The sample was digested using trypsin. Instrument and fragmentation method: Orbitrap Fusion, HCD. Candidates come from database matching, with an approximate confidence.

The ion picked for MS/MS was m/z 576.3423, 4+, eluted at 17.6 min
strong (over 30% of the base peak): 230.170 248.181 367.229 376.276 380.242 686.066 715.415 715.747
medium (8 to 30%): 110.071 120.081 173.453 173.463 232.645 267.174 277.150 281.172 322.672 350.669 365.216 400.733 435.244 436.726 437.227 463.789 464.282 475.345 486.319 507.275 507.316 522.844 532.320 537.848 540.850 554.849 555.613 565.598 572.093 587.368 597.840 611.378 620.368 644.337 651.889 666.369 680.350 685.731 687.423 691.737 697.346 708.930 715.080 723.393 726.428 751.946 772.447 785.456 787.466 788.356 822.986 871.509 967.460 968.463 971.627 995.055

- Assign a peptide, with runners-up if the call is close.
  [TMT6plex]-HPPPAASLEEK[TMT6plex]PDVK[TMT6plex] (99%)

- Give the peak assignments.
  y1+	376.276
y2+	475.345
y4+	687.423
y5++	522.844
y6++	587.368
y7++	651.889
y9++	751.946
y10++	787.466
y11++	822.986
y12++	871.509
b1+	367.229
b2+	464.282
b2++	232.645
b3++	281.172
b5++	365.216
b6++	400.733
b7-H2O++	435.244
imm. H	110.071
cleaved tag	230.170

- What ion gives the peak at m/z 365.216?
  m/z: 365.216 | Ion: b5++ | Description: the first 5 residues (HPPPA), charge 2+

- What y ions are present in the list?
  y1, y2, y4, y5, y6, y7, y9, y10, y11 and y12.

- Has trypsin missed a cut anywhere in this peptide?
  No, none.

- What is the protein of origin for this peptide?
  Spermatogenesis-associated protein 33 (SPATA33, Q96N06), residues 61 to 75.